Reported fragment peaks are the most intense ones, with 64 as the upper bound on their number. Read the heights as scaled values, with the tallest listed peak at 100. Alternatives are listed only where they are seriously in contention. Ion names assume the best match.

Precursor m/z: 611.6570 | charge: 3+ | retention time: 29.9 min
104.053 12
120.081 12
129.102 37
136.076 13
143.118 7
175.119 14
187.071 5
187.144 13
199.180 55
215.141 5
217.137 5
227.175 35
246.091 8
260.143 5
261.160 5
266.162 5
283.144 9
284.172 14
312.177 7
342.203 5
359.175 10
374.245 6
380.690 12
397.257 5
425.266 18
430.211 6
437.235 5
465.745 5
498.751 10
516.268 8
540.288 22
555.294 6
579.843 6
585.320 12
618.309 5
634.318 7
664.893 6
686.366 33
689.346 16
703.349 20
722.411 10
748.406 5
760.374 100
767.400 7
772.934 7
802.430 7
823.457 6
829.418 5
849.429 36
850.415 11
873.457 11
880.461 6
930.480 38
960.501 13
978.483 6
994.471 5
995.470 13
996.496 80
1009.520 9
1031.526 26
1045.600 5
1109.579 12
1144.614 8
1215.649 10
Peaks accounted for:
- 760.374: y6+
- 930.480: y8+
- 1031.526: y9+
- 540.288: y4+
- 703.349: y5+
- 425.266: y3+
- 689.346: b6+
- 175.119: y1+
- 187.144: internal LT-CO
- 960.501: b9+
- 136.076: imm. Y
- 104.053: imm. M
- 380.690: y6++
- 873.457: y7+
- 1215.649: y11+
- 359.175: internal NMI
- 246.091: internal NM
- 1144.614: y10+
- 516.268: y9++
- 802.430: b7+
- 312.177: y2+
- 430.211: internal NMIA
- 260.143: b2+
- 215.141: internal LT
- 618.309: b5+
- 437.235: y7++
- 465.745: y8++
Hits:
1) MKNMIALTGIGYDIHR 99%
Modified residues: none
Explained intensity: 45%
Backbone bonds with an ion: 12 of 15
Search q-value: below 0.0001
From protein: 2-C-methyl-D-erythritol 2,4-cyclodiphosphate synthase (ispF, B2URI3)
Protein's organism: Akkermansia muciniphila
Measured neutral mass: 1831.949 Da
Likely interfering peptide: ILFYTGMIHK (2+, m/z 611.84): b2+ 227.175, y2+ 284.172, b3+ 374.245, y3+ 397.257, y5+ 585.320, y6+ 686.366, y7+ 849.429, y8+ 996.496, y9+ 1109.579

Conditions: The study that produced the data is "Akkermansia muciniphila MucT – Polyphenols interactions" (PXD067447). Derived from Akkermansia muciniphila ATCC BAA-835. Recorded for this sample: strain: MucT (ATCC BAA-835); material: cells; medium: basal medium; treatment: vehicle control; time: 12 h. Enzyme used for proteolysis: trypsin. Tandem mass spectra were obtained on Orbitrap Exploris 480 by means of HCD fragmentation.